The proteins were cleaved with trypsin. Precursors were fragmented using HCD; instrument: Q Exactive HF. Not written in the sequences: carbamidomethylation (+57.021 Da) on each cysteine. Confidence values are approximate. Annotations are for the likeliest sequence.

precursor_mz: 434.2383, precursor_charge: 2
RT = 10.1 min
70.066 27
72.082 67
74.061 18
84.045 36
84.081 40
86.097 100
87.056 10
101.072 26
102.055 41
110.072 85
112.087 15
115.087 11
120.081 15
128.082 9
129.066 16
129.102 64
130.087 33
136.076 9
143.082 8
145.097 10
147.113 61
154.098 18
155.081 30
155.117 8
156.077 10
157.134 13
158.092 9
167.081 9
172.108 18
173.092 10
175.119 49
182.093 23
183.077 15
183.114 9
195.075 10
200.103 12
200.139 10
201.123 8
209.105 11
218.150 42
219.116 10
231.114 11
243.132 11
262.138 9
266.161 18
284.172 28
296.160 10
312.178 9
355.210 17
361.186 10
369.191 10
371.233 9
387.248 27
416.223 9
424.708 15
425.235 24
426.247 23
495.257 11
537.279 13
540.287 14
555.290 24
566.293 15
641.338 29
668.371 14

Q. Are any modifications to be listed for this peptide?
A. Negative.

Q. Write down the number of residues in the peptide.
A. The peptide has 8 residues.

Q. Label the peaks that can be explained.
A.
mz,ion
147.113,y1 +K
284.172,y2 +H
355.210,y3 +A
426.247,y4 +A
555.290,y5 +E
668.371,y6 +L
200.103,b2 +QA
361.186,b7 2+
129.102,y1-H2O
130.087,y1-NH3
266.161,y2-H2O
537.279,y5-H2O
182.093,b2-H2O
183.077,b2-NH3
296.160,b3-NH3
495.257,b5-H2O
566.293,b6-H2O
101.072,a1
172.108,a2
425.235,precursor-H2O 2+
115.087,int. AA-CO
143.082,int. AA
209.105,int. AH
243.132,int. LE
84.045,imm(E-H2O)
84.081,imm(K-NH3)
86.097,imm(L/I)
102.055,imm(E)
110.072,imm(H)

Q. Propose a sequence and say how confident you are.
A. QALEAAHK (99%)

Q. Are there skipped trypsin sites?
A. None present.

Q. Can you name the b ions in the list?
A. b2 and b7.

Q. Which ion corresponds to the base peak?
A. What appears at m/z 86.097 is imm(L/I), namely the immonium ion of leucine or isoleucine.

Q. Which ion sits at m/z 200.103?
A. m/z 200.103 is labelled b2, which refers to the first 2 residues (QA), charge 1+.